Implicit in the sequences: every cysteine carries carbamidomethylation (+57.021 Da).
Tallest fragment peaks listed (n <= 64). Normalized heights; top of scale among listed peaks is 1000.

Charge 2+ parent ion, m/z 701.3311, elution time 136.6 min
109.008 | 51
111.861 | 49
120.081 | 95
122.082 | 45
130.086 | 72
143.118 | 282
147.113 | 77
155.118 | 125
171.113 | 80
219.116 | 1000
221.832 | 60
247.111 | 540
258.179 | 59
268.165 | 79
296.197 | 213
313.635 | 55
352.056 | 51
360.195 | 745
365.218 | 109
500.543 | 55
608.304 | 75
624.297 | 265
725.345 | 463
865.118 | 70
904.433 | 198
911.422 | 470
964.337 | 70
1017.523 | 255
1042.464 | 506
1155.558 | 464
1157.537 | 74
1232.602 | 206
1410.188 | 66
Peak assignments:
y1 +K	147.113
y3 +AF	365.218
y6 +SGD	624.297
y7 +T	725.345
y8 +W	911.422
y9 +M	1042.464
y10 +L	1155.558
b2 +M(+15.99)V	247.111
b3 +L	360.195
y1-NH3	130.086
b3-CH4SO	296.197
a2	219.116
imm. F	120.081
Best hit: M(+15.99)VLMWTSGDAFK [0.99]
Molecular formula: C63H96N14O18S2
Precursor error: +0.6 ppm
Share of listed intensity explained: 71%
Protein: Solute carrier family 66 member 2 (SLC66A2, Q8N2U9)
Species: Homo sapiens
Precursor neutral mass: 1400.648 Da
Order not fixed by the main ion series: M1-V2, S7-D9, A10-F11

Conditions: Sampled organism(s): Homo sapiens. The proteins had been digested by trypsin. Acquired with HCD fragmentation.